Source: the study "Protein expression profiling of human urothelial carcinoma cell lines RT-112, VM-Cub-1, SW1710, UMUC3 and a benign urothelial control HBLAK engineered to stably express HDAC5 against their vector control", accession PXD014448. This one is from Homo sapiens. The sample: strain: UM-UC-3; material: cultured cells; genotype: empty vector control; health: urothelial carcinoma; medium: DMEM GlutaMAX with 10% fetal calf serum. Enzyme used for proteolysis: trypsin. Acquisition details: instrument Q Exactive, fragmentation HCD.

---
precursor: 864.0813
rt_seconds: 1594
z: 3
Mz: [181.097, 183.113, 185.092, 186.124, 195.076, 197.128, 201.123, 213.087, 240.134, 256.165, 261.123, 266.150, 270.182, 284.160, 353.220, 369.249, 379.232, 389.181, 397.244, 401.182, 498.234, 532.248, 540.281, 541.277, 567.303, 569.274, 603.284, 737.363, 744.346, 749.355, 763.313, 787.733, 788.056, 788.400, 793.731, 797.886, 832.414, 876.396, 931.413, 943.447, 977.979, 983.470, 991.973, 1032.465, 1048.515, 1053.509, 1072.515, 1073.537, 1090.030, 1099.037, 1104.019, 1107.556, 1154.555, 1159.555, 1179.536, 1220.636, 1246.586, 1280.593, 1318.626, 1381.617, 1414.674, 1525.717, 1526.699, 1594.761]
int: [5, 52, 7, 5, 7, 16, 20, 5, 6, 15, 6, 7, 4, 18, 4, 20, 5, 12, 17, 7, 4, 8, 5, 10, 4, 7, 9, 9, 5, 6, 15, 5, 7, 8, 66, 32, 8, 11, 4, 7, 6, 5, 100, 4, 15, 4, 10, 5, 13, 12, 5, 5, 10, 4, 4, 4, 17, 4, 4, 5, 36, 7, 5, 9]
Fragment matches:
- 749.355: y(12)²⁺
- 1594.761: y(13)
- 797.886: y(13)²⁺
- 270.182: b(2)
- 983.470: b(18)-NH3²⁺
Likeliest peptide: (cam)-VLGPAAC(cam)RNPDIFTEVANC(cam)C(cam)IR, probability 0.30; or other, probability 0.70
Measured neutral mass: 2589.222 Da